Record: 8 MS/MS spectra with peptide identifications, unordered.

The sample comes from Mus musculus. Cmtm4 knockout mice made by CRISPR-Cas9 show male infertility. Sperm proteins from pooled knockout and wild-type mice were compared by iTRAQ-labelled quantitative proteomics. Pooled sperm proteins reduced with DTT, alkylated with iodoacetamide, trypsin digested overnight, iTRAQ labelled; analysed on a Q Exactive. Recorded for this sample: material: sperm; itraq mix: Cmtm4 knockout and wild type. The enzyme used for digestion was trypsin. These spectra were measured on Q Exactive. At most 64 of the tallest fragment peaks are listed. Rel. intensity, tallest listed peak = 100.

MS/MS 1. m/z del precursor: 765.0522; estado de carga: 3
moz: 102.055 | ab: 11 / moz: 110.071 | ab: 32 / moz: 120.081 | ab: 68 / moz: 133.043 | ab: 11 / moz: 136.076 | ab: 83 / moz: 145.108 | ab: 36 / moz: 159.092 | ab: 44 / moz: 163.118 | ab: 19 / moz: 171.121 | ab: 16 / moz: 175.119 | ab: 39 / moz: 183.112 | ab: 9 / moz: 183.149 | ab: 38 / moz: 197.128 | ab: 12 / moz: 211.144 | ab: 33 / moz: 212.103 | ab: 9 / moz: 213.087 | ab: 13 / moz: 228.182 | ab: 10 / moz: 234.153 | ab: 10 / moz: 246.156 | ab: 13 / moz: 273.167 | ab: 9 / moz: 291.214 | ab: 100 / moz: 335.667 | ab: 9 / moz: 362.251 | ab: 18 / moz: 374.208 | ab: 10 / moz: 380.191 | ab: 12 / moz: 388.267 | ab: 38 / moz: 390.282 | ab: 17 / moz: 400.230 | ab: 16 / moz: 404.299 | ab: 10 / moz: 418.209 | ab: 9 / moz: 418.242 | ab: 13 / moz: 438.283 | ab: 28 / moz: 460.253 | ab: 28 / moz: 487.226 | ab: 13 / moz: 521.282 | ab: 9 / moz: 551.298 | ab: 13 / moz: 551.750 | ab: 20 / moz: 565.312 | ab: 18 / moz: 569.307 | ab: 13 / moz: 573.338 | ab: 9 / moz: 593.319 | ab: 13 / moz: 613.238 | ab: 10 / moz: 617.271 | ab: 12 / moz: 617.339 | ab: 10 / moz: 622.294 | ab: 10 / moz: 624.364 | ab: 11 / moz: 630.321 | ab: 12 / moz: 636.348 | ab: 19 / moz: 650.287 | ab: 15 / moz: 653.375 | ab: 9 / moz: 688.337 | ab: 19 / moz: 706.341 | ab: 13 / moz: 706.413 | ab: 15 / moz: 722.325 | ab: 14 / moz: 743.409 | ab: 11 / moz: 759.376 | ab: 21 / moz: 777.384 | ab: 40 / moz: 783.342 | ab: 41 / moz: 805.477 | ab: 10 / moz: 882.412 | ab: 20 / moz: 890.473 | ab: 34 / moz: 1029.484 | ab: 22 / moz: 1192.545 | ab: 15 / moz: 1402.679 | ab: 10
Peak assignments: 120.081 = imm. F | 133.043 = imm. C(cam) | 136.076 = imm. Y | 145.108 = cleaved tag | 175.119 = y1 | 273.167 = b1 | 374.208 = internal PLY | 487.226 = b4-NH3 | 613.238 = y4 | 688.337 = b6-H2O | 706.341 = b6 | 759.376 = b7-H2O | 777.384 = b7 | 783.342 = y6 | 882.412 = y7 | 890.473 = b8 | 1029.484 = y8 | 1192.545 = y9 | 1402.679 = y11
Top candidate: [+144.1021]-QSGSTTALPLYFVGLYC[+57.0215]DR isolated at M+1
Match probability: 99%
Chemical formula: C100[13C]3H158N25[15N]O31S; Order not fixed by the main ion series: S2-T6, P9-L10, G14-L15, Y16-D18

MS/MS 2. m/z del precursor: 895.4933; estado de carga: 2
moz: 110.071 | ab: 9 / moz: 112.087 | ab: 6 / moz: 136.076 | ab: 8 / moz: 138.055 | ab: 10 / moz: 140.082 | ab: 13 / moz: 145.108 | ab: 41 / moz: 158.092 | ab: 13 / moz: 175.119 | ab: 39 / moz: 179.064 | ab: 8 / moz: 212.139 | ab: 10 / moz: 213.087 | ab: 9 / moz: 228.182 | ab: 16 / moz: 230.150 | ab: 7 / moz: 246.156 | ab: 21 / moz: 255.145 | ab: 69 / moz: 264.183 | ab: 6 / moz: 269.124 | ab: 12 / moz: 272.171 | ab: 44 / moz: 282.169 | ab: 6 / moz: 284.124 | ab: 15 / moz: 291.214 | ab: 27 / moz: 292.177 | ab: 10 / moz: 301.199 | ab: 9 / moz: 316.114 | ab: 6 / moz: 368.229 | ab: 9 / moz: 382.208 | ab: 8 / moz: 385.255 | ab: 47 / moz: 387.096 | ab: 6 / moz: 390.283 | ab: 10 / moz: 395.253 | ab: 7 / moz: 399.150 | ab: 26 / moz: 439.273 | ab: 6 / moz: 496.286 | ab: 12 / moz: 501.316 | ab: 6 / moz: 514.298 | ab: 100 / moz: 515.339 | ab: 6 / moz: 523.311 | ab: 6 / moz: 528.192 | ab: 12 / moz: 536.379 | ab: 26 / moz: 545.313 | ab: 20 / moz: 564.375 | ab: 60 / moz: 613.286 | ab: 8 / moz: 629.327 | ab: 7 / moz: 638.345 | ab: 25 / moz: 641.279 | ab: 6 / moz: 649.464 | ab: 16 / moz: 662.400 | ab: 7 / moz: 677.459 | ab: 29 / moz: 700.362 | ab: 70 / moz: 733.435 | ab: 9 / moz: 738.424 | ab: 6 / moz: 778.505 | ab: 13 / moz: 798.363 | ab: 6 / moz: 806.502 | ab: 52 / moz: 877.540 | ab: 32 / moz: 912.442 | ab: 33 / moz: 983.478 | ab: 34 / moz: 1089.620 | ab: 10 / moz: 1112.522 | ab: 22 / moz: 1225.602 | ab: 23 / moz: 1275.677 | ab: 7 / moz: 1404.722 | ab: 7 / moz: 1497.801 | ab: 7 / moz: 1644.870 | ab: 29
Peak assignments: 112.087 = imm. R-NH3 | 145.108 = cleaved tag | 158.092 = y1-NH3 | 175.119 = y1 | 213.087 = internal PD | 255.145 = y2-NH3 | 264.183 = a1 | 272.171 = y2 | 284.124 = internal APD | 292.177 = b1 | 316.114 = internal ADE | 368.229 = y3-NH3 | 385.255 = y3 | 399.150 = internal PDAD | 496.286 = y4-H2O | 514.298 = y4 | 528.192 = internal PDADE | 536.379 = a2 | 545.313 = b7²⁺ | 564.375 = b2 | 629.327 = y5 | 638.345 = b9²⁺ | 641.279 = internal PDADEL | 649.464 = a3 | 677.459 = b3 | 700.362 = y6 | 778.505 = a4 | 798.363 = y7-NH3 | 806.502 = b4 | 877.540 = b5 | 912.442 = y8 | 983.478 = y9 | 1089.620 = b7 | 1112.522 = y10 | 1225.602 = y11 | 1275.677 = b9 | 1404.722 = b10 | 1497.801 = y12
Top candidate: [+144.1021]-FK[+144.1021]LEAPDADELPR isolated at M+1
Match probability: 99%
Chemical formula: C75[13C]6H129N19[15N]2O24; Order not fixed by the main ion series: P6-D7

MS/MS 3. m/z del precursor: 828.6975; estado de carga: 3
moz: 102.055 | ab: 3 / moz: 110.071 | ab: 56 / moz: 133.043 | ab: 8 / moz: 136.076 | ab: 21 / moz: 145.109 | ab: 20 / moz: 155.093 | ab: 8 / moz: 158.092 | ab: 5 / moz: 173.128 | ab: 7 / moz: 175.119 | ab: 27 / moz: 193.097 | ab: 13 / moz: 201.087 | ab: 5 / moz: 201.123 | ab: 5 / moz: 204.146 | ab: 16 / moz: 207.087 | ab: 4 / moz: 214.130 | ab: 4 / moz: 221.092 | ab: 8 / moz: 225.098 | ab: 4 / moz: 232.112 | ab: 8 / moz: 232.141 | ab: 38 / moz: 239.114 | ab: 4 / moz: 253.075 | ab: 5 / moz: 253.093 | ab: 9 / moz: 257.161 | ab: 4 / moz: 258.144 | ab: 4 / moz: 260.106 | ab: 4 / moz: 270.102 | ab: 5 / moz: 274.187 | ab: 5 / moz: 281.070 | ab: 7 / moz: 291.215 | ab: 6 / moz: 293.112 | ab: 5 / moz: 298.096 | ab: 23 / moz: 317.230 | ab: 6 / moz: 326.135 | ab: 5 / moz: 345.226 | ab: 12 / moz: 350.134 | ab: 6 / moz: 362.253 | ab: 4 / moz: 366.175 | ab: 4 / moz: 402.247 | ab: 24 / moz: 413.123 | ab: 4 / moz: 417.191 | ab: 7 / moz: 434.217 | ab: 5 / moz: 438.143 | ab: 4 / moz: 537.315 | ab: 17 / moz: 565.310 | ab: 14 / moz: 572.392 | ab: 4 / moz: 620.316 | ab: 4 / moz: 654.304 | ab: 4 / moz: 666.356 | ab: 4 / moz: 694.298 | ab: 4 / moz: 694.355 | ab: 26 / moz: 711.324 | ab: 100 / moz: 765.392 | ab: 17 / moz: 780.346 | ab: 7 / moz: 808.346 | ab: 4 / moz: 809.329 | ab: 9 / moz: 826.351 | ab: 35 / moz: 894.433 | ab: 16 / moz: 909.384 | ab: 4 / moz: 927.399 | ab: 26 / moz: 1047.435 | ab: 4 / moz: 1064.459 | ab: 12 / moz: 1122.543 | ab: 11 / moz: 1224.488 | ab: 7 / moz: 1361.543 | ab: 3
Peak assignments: 102.055 = imm. E | 110.071 = imm. H | 133.043 = imm. C(cam) | 136.076 = imm. Y | 145.109 = cleaved tag | 158.092 = y1-NH3 | 175.119 = y1 | 193.097 = internal GY-CO | 201.087 = internal EA | 204.146 = a1 | 221.092 = internal GY | 225.098 = internal DH-CO | 232.112 = internal C[+57.0215]V-CO | 232.141 = b1 | 239.114 = internal HT | 253.093 = internal DH | 257.161 = y2-NH3 | 260.106 = internal C[+57.0215]V | 270.102 = internal HC[+57.0215]-CO | 274.187 = y2 | 293.112 = internal YE | 298.096 = internal HC[+57.0215] | 317.230 = a2 | 345.226 = b2 | 350.134 = internal GYE | 366.175 = internal LDH | 402.247 = b3 | 413.123 = internal DHC[+57.0215] | 417.191 = y3-NH3 | 434.217 = y3 | 438.143 = internal GGYC[+57.0215] | 537.315 = a4 | 565.310 = b4 | 654.304 = y5 | 666.356 = a5 | 694.298 = y6-NH3 | 694.355 = b5 | 711.324 = y6 | 765.392 = b6 | 809.329 = y7-NH3 | 826.351 = y7 | 894.433 = b7 | 909.384 = y8-H2O | 927.399 = y8 | 1047.435 = y9-NH3 | 1064.459 = y9 | 1122.543 = b9 | 1224.488 = y10 | 1361.543 = y11
Top candidate: [+144.1021]-SIGYEAELDHC[+57.0215]HTN[+0.9840]GGYC[+57.0215]VR isolated at M+1
Match probability: 90%
Chemical formula: C101[13C]3H155N30[15N]O36S2; Order not fixed by the main ion series: L8-D9, G16-Y17

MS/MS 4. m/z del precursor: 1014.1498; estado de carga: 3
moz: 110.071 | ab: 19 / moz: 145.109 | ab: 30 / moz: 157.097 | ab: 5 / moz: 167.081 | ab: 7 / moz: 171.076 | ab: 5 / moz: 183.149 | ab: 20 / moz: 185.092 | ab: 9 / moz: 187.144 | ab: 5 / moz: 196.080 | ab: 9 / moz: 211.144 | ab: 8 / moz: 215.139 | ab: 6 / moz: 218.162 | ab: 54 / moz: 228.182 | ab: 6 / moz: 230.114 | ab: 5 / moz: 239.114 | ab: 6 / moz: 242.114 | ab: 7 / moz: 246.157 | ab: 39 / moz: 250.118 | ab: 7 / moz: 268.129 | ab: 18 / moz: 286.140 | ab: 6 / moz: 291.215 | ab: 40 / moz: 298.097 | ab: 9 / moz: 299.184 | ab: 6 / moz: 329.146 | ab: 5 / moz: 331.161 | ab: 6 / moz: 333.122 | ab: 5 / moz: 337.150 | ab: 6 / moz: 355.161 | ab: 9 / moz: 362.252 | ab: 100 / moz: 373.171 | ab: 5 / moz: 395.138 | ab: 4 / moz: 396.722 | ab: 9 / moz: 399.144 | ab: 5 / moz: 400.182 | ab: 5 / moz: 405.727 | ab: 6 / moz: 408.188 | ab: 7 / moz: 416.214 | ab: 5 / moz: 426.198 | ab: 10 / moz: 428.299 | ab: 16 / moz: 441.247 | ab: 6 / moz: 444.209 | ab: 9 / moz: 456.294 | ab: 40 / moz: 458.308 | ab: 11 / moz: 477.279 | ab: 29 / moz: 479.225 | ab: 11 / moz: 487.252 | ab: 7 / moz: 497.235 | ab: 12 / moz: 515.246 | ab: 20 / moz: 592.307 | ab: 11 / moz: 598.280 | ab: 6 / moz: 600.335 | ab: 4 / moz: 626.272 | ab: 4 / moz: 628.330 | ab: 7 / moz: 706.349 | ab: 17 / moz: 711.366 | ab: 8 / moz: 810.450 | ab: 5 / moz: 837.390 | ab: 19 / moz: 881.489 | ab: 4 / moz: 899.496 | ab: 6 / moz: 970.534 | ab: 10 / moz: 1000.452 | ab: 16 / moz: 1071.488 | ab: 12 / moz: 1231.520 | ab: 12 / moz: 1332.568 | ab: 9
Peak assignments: 110.071 = imm. H | 145.109 = cleaved tag | 157.097 = internal PS-CO | 167.081 = internal PS-H2O | 183.149 = internal PL-CO | 185.092 = internal PS | 187.144 = internal IT-CO | 211.144 = internal PL | 215.139 = internal IT | 218.162 = a1 | 230.114 = internal SAA | 239.114 = internal HT | 246.157 = b1 | 268.129 = internal PST-H2O | 286.140 = internal PST | 291.215 = y1 | 298.097 = internal C[+57.0215]H | 331.161 = internal TSAA | 333.122 = internal TC[+57.0215]A | 362.252 = y2 | 373.171 = internal PSTS | 395.138 = internal C[+57.0215]AY | 399.144 = internal C[+57.0215]HT | 428.299 = a3 | 444.209 = internal PSTSA | 456.294 = b3 | 477.279 = y3 | 515.246 = internal PSTSAA | 592.307 = y4 | 706.349 = y5 | 810.450 = b7-H2O | 837.390 = y6 | 881.489 = b8-H2O | 899.496 = b8 | 970.534 = b9 | 1000.452 = y7 | 1071.488 = y8 | 1231.520 = y9 | 1332.568 = y10
Top candidate: [+144.1021]-TPLPSTSAAITINC[+57.0215]HTC[+57.0215]AYMNDDAK[+144.1021]
Match probability: 99%
Chemical formula: C122[13C]6H206N34[15N]2O43S3; Precursor mass error: -2.2 ppm; Order not fixed by the main ion series: P2-L3, P4-A8, I10-H15

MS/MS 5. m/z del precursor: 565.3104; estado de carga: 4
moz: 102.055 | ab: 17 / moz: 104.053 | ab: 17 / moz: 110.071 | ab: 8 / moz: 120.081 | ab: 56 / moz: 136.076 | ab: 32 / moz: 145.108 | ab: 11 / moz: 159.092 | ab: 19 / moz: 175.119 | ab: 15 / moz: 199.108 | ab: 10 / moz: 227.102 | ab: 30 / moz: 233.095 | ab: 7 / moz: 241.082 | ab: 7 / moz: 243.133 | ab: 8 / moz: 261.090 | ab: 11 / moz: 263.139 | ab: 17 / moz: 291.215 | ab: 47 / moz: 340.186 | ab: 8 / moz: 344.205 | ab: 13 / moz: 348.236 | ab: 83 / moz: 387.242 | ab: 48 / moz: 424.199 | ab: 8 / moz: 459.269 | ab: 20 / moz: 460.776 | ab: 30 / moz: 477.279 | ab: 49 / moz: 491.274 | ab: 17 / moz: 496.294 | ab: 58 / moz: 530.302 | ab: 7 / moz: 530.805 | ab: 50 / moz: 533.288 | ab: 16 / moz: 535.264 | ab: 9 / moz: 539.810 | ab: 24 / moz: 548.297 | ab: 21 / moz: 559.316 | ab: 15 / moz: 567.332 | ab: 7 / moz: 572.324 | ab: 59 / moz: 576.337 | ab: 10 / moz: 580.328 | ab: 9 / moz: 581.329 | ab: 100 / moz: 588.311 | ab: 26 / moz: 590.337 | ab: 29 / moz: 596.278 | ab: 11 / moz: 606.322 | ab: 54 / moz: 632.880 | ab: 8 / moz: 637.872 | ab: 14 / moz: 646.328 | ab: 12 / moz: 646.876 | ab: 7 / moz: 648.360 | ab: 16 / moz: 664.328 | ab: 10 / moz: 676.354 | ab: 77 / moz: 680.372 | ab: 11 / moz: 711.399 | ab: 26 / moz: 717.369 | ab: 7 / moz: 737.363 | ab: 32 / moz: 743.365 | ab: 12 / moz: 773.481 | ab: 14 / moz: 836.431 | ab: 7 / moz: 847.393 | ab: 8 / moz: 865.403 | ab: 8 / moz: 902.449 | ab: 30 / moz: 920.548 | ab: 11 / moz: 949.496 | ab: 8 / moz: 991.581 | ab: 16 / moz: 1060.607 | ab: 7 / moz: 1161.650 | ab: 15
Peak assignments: 102.055 = imm. E | 104.053 = imm. M | 120.081 = imm. F | 145.108 = cleaved tag | 233.095 = internal ME-CO | 243.133 = internal IE | 261.090 = internal ME | 291.215 = y1 | 348.236 = y2 | 387.242 = b4²⁺ | 459.269 = y3-H2O | 460.776 = b5²⁺ | 477.279 = y3 | 496.294 = b6²⁺ | 530.805 = b7-H2O²⁺ | 539.810 = b7²⁺ | 581.329 = b8-H2O²⁺ | 588.311 = y4-H2O | 590.337 = b8²⁺ | 606.322 = y4 | 637.872 = b9-H2O²⁺ | 646.876 = b9²⁺ | 711.399 = b10²⁺ | 737.363 = y5 | 773.481 = b4 | 836.431 = y6 | 920.548 = b5 | 991.581 = b6 | 1060.607 = b7-H2O | 1161.650 = b8-H2O
Top candidate: [+144.1021]-K[+144.1021]LQDFASTIEVMEEGK[+144.1021] isolated at M+1
Match probability: 99%
Chemical formula: C91[13C]9H165N22[15N]3O31S; Order not fixed by the main ion series: K1-D4

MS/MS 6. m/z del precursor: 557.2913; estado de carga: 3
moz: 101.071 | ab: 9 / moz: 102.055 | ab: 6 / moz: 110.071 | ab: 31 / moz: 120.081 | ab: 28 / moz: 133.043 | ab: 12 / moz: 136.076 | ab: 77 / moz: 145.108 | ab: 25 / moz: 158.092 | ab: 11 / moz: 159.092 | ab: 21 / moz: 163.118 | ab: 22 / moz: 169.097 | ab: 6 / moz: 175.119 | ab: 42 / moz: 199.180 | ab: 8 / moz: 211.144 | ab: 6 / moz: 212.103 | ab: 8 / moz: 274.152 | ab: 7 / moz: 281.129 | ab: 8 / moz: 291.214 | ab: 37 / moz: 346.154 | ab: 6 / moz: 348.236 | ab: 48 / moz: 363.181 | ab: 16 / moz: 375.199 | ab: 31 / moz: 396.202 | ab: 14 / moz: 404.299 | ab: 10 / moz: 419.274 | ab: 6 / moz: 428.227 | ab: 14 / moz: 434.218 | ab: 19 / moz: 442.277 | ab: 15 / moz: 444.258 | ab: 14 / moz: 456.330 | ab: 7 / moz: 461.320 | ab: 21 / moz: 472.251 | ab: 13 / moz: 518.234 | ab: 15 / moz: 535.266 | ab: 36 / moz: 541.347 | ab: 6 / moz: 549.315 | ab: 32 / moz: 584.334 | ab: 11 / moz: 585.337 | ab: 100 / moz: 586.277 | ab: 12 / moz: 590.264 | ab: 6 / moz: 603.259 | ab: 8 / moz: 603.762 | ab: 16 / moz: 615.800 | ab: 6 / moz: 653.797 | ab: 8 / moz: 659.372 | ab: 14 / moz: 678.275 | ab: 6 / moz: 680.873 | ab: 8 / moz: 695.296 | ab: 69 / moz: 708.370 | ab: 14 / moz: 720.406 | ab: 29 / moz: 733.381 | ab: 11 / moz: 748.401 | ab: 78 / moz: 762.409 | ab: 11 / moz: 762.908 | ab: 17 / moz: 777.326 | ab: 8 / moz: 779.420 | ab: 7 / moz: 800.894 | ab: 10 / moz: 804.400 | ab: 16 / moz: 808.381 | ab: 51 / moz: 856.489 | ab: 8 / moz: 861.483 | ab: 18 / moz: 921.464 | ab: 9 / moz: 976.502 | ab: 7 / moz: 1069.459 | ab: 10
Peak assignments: 102.055 = imm. E | 133.043 = imm. C(cam) | 136.076 = imm. Y | 145.108 = cleaved tag | 158.092 = y1-NH3 | 175.119 = y1 | 211.144 = internal PL | 274.152 = b1 | 346.154 = y3-NH3 | 363.181 = y3 | 375.199 = b2 | 434.218 = y4 | 444.258 = a3 | 472.251 = b3 | 518.234 = y5-NH3 | 535.266 = y5 | 585.337 = b4 | 678.275 = y6-NH3 | 695.296 = y6 | 720.406 = a5 | 748.401 = b5 | 808.381 = y7 | 861.483 = b6 | 921.464 = y8
Top candidate: [+144.1021]-ETPLYILC[+57.0215]TAGMR isolated at M+1
Match probability: 99%
Chemical formula: C70[13C]3H121N18[15N]O21S2; Order not fixed by the main ion series: G11-M12

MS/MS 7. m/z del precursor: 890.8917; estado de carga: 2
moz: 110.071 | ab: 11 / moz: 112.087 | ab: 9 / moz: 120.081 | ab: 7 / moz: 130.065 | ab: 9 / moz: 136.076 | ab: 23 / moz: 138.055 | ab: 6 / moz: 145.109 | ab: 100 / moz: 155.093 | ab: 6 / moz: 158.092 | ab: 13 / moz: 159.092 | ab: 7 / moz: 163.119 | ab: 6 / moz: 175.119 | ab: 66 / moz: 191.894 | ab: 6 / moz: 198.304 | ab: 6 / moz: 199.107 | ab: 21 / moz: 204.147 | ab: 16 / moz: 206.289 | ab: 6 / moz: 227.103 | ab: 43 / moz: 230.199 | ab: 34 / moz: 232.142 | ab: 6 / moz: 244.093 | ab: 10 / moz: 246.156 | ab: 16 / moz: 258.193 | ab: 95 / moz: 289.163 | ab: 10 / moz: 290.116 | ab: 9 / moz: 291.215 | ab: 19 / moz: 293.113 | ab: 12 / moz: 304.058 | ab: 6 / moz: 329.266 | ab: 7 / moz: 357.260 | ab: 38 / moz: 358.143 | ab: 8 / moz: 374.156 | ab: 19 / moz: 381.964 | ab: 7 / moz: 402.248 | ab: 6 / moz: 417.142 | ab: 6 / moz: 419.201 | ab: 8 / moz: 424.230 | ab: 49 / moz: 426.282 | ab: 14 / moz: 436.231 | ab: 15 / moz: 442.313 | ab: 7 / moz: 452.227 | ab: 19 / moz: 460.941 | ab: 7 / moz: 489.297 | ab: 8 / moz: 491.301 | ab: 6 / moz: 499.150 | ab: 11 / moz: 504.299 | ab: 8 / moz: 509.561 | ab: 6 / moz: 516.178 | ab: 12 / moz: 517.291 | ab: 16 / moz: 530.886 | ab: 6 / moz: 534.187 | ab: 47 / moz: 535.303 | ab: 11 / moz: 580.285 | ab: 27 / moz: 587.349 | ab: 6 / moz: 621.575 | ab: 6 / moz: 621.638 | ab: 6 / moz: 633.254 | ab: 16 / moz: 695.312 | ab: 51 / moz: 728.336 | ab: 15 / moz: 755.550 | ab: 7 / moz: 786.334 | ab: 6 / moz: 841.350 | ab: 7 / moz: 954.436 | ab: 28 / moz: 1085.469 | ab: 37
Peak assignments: 112.087 = imm. R-NH3 | 120.081 = imm. F | 136.076 = imm. Y | 145.109 = cleaved tag | 158.092 = y1-NH3 | 175.119 = y1 | 204.147 = a1 | 232.142 = b1 | 289.163 = b2 | 358.143 = internal MPE | 419.201 = y3-NH3 | 424.230 = a3 | 436.231 = y3 | 452.227 = b3 | 580.285 = b4 | 633.254 = internal PEYEN | 695.312 = b5 | 728.336 = y5 | 954.436 = y7 | 1085.469 = y8
Top candidate: [+144.1021]-SGYQDMPEYENFR isolated at M+1
Match probability: 99%
Chemical formula: C75[13C]3H110N19[15N]O26S; Order not fixed by the main ion series: P7-E8, Y9-E10, N11-F12

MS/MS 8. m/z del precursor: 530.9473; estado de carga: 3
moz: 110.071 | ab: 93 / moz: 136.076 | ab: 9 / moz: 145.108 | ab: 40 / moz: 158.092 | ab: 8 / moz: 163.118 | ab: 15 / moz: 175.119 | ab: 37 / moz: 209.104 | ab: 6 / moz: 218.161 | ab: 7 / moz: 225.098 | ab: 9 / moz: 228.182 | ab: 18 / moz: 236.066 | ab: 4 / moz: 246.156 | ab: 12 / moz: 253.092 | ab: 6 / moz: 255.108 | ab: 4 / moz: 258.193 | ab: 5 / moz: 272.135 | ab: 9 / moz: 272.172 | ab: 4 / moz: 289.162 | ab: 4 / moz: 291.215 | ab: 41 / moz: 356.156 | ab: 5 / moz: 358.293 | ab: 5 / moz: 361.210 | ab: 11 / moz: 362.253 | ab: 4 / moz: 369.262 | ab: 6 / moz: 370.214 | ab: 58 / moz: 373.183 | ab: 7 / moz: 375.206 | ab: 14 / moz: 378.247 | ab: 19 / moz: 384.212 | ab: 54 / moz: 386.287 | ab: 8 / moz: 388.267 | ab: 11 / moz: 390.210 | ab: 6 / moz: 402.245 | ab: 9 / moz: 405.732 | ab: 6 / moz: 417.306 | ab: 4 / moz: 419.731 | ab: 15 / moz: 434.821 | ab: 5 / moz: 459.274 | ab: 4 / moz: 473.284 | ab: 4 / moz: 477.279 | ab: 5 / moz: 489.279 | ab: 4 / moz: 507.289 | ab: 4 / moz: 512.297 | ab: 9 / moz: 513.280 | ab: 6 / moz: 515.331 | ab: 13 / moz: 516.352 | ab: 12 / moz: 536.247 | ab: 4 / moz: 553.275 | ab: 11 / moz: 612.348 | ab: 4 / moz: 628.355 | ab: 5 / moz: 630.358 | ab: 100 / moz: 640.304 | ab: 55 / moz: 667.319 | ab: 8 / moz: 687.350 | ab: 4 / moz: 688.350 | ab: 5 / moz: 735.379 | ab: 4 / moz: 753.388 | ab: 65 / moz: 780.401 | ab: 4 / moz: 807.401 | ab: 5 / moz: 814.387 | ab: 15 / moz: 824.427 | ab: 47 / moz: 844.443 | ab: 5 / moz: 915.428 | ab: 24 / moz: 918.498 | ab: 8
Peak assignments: 110.071 = imm. H | 136.076 = imm. Y | 145.108 = cleaved tag | 158.092 = y1-NH3 | 175.119 = y1 | 209.104 = internal HA | 225.098 = internal DH-CO | 253.092 = internal DH | 272.135 = y2-NH3 | 289.162 = y2 | 358.293 = a2 | 369.262 = b2-NH3 | 373.183 = y3-NH3 | 375.206 = b5-H2O²⁺ | 384.212 = b5²⁺ | 386.287 = b2 | 390.210 = y3 | 419.731 = b6²⁺ | 515.331 = b3 | 536.247 = y4-NH3 | 553.275 = y4 | 612.348 = b4-H2O | 630.358 = b4 | 640.304 = y5 | 735.379 = y6-H2O | 753.388 = y6 | 807.401 = y7-NH3 | 824.427 = y7
Top candidate: [+144.1021]-KIEDHAISYTNR
Match probability: 85%
Alternatives: K[+144.1021]IEDHAISYTNR 15%
The fragments leave the site open.
Chemical formula: C66[13C]3H111N20[15N]O22; Precursor mass error: -5.2 ppm; Order not fixed by the main ion series: K1-I2